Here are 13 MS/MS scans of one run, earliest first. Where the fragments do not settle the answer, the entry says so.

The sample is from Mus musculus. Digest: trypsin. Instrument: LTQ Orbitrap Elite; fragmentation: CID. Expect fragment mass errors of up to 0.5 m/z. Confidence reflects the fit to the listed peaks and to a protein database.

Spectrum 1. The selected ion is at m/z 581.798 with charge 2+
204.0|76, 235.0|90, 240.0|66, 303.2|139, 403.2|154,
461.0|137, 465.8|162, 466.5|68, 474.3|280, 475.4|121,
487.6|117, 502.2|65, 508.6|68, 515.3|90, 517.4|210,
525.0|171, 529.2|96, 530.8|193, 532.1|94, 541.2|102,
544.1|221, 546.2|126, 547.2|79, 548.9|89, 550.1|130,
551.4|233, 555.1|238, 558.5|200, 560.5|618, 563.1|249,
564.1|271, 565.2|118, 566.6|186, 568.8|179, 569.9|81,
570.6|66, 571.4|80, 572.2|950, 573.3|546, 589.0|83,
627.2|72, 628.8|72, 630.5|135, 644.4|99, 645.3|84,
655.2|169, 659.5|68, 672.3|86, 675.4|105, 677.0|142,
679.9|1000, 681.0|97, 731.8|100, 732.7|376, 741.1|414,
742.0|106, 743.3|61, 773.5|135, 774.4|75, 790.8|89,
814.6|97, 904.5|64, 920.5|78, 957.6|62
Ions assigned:
204.0 y2
403.2 y4
474.3 y5
475.4 y5 isotope
502.2 b4-NH3
627.2 y7-NH3
644.4 y7
672.3 b6-NH3
743.3 b7-NH3
773.5 y8
774.4 y8 isotope
920.5 y9
Sequence: K[Carbamyl]AM[Oxidation]EAVAAQGK 55% / [Carbamyl]-KAM[Oxidation]EAVAAQGK 30%
Too few site-determining ions to place the modification firmly.
Neutral mass: 1161.581 Da

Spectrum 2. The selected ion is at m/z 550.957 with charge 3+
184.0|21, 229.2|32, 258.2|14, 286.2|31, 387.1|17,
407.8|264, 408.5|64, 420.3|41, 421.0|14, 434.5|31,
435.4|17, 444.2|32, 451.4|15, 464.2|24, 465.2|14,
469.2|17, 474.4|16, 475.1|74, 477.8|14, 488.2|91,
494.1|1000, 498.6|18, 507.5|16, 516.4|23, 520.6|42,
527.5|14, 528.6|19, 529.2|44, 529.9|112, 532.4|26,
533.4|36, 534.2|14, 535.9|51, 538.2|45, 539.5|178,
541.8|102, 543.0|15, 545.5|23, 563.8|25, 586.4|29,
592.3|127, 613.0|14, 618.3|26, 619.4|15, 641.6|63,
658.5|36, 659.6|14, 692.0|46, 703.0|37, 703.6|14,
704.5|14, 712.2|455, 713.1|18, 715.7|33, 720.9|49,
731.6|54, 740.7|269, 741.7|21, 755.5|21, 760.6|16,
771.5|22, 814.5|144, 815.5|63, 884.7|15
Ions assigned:
420.3 y7++
488.2 y13-H2O+++
494.1 y13+++
532.4 y5
592.3 y10++
641.6 y11++
692.0 y12++
740.7 y13++
Sequence: GNPTVEVDLH[Carbamidomethyl]TAKGR 20% / GNPTVEVDLHTAK[Carbamidomethyl]GR 15% / another sequence or form 65%
Too few site-determining ions to place the modification firmly.
Neutral mass: 1649.849 Da

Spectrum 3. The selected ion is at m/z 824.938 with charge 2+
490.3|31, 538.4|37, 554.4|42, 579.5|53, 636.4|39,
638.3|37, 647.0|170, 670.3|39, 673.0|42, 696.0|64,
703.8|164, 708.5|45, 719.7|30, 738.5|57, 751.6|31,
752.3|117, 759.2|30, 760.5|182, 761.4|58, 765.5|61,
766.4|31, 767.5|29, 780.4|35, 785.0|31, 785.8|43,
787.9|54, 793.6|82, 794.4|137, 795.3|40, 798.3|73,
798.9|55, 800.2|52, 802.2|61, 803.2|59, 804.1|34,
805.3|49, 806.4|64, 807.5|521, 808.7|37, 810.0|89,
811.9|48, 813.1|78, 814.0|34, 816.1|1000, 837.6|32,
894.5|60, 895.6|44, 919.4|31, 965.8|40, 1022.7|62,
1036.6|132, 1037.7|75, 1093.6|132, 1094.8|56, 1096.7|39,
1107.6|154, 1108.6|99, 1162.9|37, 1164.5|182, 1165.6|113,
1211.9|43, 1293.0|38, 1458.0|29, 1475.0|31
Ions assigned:
579.5 y4
647.0 y10++
703.8 y11++
708.5 y5
760.5 y12++
794.4 b7-H2O
816.1 precursor-H2O++
1036.6 y8
1037.7 y8 isotope
1107.6 y9
1108.6 y9 isotope
Sequence: ENLK[Carbamidomethyl]AAQEEYIKR 20% / ENLKAAQEEYIK[Carbamidomethyl]R 20% / ENLKAAQEE[Carbamidomethyl]YIKR 15% / ENLKAAQE[Carbamidomethyl]EYIKR 15% / another sequence or form 30%
Too few site-determining ions to place the modification firmly.
Neutral mass: 1647.861 Da

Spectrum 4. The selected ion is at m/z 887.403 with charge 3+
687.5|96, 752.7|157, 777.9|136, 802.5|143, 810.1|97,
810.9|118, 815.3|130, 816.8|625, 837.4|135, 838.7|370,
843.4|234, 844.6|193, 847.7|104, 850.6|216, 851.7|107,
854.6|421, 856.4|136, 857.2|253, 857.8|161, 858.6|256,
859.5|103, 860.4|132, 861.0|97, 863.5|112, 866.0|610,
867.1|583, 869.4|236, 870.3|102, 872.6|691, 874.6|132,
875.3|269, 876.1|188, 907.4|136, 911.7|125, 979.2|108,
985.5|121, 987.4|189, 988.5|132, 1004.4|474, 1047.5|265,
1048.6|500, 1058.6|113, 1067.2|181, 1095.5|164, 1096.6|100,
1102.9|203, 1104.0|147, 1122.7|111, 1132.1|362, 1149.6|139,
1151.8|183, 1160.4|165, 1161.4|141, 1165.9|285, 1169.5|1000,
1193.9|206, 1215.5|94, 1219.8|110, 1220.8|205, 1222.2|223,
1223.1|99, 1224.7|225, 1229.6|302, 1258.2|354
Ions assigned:
687.5 y6
752.7 y13++
802.5 y7
810.1 y14++
838.7 y15++ or b21+++
872.6 b14++
985.5 b7
987.4 b16++ or y17++
1067.2 y18++
1222.2 b20++
Sequence: [Carbamidomethyl]-VNKEC[Carbamidomethyl]C[Carbamidomethyl]HGDLLEC[Carbamidomethyl]ADDRAELAK 25% / VNKEC[Carbamidomethyl]C[Carbamidomethyl]H[Carbamidomethyl]GDLLEC[Carbamidomethyl]ADDRAELAK 15% / VNKE[Carbamidomethyl]C[Carbamidomethyl]C[Carbamidomethyl]HGDLLEC[Carbamidomethyl]ADDRAELAK 5% / VNK[Carbamidomethyl]EC[Carbamidomethyl]C[Carbamidomethyl]HGDLLEC[Carbamidomethyl]ADDRAELAK 5% / another sequence or form 50%
Too few site-determining ions to place the modification firmly.
Neutral mass: 2659.187 Da

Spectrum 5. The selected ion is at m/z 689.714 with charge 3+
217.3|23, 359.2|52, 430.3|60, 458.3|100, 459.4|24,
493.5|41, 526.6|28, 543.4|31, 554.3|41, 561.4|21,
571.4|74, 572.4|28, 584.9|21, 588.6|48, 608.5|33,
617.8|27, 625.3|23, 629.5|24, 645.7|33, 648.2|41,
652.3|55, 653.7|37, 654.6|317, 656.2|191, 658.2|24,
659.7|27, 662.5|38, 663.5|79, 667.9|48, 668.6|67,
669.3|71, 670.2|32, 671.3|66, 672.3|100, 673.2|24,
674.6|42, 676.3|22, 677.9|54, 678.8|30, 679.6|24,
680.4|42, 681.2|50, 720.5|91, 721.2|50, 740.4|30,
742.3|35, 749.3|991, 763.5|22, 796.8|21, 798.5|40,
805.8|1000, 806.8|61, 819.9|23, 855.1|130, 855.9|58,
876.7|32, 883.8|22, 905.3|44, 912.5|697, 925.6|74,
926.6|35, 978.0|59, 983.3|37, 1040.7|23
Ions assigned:
359.2 b3
458.3 b4
459.4 b4 isotope
571.4 b5
572.4 b5 isotope
656.2 y11++
720.5 y12++
749.3 y13++
805.8 y14++
855.1 y15++
912.5 y16++
Sequence: IMNVIGEPIDERGPIK[Carbamidomethyl]TK 20% / IMNVIGEPIDE[Carbamidomethyl]RGPIKTK 15% / another sequence or form 65%
Too few site-determining ions to place the modification firmly.
Neutral mass: 2066.120 Da

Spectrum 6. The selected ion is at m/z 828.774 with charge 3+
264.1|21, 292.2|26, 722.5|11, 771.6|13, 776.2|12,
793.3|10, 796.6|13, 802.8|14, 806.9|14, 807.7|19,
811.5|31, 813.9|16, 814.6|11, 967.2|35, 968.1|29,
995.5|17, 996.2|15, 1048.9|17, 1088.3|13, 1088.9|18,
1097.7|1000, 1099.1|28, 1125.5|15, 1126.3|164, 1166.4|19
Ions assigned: no assignments
Sequence: unassigned
Neutral mass: 2483.300 Da

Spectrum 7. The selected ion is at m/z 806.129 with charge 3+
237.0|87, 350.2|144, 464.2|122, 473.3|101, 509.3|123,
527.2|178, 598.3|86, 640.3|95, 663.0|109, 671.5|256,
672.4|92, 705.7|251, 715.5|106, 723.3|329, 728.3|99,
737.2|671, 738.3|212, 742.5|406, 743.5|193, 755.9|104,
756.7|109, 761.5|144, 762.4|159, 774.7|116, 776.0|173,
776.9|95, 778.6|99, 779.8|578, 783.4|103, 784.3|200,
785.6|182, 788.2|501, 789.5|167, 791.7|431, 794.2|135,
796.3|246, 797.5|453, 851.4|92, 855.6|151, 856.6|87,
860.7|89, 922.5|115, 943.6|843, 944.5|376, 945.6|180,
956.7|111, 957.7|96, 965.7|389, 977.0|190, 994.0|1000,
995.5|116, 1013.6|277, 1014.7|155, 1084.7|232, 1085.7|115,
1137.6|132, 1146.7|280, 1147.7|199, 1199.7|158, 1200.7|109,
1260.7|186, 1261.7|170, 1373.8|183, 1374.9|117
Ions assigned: no assignments
Sequence: not identified
Neutral mass: 2415.365 Da

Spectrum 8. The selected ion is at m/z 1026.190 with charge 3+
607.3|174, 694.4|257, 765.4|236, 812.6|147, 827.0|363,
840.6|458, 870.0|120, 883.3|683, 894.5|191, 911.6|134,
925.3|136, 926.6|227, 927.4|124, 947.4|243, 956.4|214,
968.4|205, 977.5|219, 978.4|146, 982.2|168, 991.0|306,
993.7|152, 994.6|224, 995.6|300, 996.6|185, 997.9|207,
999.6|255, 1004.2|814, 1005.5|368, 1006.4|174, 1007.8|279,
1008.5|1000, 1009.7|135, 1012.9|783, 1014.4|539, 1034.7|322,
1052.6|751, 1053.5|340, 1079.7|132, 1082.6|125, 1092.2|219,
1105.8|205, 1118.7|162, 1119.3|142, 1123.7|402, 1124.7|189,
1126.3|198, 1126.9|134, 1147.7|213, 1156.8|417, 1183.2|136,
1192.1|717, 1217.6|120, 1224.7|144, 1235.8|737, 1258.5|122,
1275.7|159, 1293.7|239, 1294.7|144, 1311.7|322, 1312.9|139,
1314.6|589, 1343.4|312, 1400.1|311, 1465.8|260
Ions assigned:
607.3 y6
694.4 y7
765.4 y8
827.0 b16++
840.6 b8
894.5 y9
977.5 y10-H2O or b19++
995.6 y10
996.6 y10 isotope
999.6 y20++
1004.2 b20-H2O++
1012.9 b20++
1052.6 y11
1053.5 y11 isotope
1079.7 b11
1092.2 b22++
1119.3 y23++
1123.7 y12
1124.7 y12 isotope
1147.7 b23-H2O++
1156.8 b23++
1192.1 b24++
1224.7 y13
1235.8 b25++
1293.7 y14-H2O
1311.7 y14
1314.6 b27++
1343.4 b28++
1400.1 b29++
1465.8 b30++
Sequence: VSLAEKVIPAADLSEQ[Deamidated]ISTAGTEASGTGNMK 75% / another sequence or form 25%
Neutral mass: 3075.548 Da

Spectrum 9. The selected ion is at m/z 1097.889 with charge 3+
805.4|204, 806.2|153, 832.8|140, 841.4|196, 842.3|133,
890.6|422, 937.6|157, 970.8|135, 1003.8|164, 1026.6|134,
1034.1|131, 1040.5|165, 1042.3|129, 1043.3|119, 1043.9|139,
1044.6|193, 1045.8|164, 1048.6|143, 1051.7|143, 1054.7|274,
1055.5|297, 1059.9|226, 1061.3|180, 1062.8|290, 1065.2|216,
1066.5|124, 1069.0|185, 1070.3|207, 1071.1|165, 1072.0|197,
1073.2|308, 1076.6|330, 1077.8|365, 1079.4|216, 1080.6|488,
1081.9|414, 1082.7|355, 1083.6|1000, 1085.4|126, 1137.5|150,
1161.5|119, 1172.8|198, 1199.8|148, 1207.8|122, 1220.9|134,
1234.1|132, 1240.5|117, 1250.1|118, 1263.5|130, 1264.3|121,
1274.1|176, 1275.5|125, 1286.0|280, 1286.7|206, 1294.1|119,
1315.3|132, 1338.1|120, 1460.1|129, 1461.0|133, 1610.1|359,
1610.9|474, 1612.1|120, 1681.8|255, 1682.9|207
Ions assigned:
841.4 y15++ or b17++
1003.8 b20++
1043.9 y9
1077.8 a11
1172.8 y10
1220.9 b12
1286.0 y11
1460.1 b28++
1610.1 y14
1610.9 b16
Sequence: AKYGKDATNVGDEGGFAPNILENNEALELLK at M+1 45% / AKYGKDATN[Deamidated]VGDEGGFAPNILENNEALELLK 10% / AKYGKDATNVGDEGGFAPNILENN[Deamidated]EALELLK 5% / AKYGKDATNVGDEGGFAPNILEN[Deamidated]NEALELLK 5% / another sequence or form 35%
Neutral mass: 3290.645 Da (M+1 peak)

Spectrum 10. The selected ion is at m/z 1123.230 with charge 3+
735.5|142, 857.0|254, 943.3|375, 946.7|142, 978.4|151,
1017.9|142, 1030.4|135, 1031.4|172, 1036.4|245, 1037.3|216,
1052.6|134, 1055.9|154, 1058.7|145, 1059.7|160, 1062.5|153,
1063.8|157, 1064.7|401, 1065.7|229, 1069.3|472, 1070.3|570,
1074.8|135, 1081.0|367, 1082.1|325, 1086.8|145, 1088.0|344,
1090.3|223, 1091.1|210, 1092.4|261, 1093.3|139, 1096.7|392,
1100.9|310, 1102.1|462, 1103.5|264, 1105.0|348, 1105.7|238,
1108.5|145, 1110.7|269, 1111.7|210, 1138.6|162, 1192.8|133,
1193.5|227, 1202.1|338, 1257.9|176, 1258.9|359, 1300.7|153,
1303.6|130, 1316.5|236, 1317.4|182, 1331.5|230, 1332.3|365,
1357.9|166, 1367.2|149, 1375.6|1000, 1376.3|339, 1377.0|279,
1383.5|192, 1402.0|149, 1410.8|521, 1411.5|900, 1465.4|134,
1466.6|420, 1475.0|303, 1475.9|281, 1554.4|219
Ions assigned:
735.5 y6
857.0 y14++
943.3 y16++
1036.4 y27+++
1070.3 y28+++
1081.0 y18++
1092.4 b11
1093.3 b11 isotope
1202.1 b22++ or y20++
1258.9 b23++
1316.5 b24++
1331.5 y22++
1375.6 y23++
1410.8 y24++
1475.0 y25++
Sequence: GTTGTQASFLQLFEGDHQKVEQLDKMVTEK at M+2 70% / GTTGTQASFLQ[Deamidated]LFEGDHQKVEQLDKMVTEK at M+1 15% / another sequence or form 15%
A deamidated peptide is hard to tell from a heavier isotope of the unmodified one.
Species: Mus musculus; Neutral mass: 3366.668 Da (M+2 peak)

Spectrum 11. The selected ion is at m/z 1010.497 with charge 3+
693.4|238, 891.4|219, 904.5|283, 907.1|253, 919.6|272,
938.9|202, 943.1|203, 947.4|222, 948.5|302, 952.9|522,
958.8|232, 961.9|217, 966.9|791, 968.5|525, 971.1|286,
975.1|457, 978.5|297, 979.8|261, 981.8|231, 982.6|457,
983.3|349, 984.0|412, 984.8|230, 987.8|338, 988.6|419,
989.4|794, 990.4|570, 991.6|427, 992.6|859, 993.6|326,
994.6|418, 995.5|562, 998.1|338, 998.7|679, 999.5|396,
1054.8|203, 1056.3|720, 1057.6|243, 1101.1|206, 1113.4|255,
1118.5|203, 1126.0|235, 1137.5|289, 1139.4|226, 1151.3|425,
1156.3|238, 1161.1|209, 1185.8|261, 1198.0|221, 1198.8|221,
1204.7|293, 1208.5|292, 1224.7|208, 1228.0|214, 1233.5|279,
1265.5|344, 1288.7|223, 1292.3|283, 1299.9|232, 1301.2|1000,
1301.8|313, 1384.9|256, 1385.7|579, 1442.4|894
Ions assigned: no assignments
Sequence: no confident match
Neutral mass: 3028.469 Da

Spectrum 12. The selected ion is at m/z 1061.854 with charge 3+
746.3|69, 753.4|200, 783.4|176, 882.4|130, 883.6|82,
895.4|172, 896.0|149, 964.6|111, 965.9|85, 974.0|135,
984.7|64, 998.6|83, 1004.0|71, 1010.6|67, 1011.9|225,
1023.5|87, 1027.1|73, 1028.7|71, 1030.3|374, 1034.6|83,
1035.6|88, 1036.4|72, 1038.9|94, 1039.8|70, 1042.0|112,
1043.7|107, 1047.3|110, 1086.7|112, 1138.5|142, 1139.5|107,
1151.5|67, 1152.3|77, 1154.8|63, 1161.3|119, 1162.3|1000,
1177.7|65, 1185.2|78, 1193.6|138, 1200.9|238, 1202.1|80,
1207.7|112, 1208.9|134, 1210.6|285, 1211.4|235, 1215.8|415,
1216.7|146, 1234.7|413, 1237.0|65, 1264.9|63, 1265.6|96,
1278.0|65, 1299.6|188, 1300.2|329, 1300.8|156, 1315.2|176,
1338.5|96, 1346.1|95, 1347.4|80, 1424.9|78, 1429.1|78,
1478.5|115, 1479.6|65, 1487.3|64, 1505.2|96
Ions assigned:
753.4 b7
783.4 y6
882.4 y7
883.6 y7 isotope
974.0 b18++
1004.0 y17++
1010.6 y8
1023.5 b19++
1138.5 y9
1139.5 y9 isotope
1151.5 b21++
1177.7 b11
1215.8 y21++
1234.7 b12
1505.2 b27++
Sequence: THTQDAVPLTLGQ[Deamidated]EFSGYVQQVQYAM[Oxidation]VR 60% / THTQDAVPLTLGQEFSGYVQ[Deamidated]QVQYAM[Oxidation]VR 10% / THTQDAVPLTLGQEFSGYVQQ[Deamidated]VQYAM[Oxidation]VR 5% / another sequence or form 25%
Too few site-determining ions to place the modification firmly.
Neutral mass: 3182.540 Da

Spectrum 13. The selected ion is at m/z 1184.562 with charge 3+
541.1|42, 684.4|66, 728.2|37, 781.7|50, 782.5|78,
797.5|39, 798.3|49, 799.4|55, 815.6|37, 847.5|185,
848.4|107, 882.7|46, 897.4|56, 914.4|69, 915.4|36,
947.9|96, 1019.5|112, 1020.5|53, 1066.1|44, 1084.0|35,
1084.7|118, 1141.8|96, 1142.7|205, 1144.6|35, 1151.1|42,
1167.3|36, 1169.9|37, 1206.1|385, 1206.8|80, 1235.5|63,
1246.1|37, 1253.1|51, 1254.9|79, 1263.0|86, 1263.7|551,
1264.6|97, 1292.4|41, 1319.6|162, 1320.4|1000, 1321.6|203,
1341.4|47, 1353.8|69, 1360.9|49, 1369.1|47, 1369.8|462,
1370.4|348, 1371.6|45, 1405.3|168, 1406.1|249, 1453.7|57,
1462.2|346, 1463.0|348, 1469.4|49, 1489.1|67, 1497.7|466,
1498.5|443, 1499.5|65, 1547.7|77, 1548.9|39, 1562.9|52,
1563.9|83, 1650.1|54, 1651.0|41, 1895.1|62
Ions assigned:
541.1 b6-H2O
684.4 y6
797.5 b9-H2O
815.6 b9
847.5 y7
848.4 y7 isotope
897.4 b10-NH3
914.4 b10
915.4 b10 isotope
947.9 y17++
1019.5 y9
1020.5 y9 isotope
1084.0 y19++
1141.8 y20++
1142.7 b12
1206.1 y22++
1263.0 y23++
1319.6 y24++
1369.1 y25++
1462.2 y27++
1497.7 y28++
1562.9 y14
Sequence: AEGSDVANAVLDGADC[Carbamidomethyl]IMLSGETAK[Carbamidomethyl]GDYPLEAVR 25% / AEGSDVANAVLDGADC[Carbamidomethyl]IMLSGETAKGD[Carbamidomethyl]YPLEAVR 5% / AEGSDVANAVLDGADC[Carbamidomethyl]IMLSGE[Carbamidomethyl]TAKGDYPLEAVR 5% / another sequence or form 65%
Too few site-determining ions to place the modification firmly.
Neutral mass: 3550.664 Da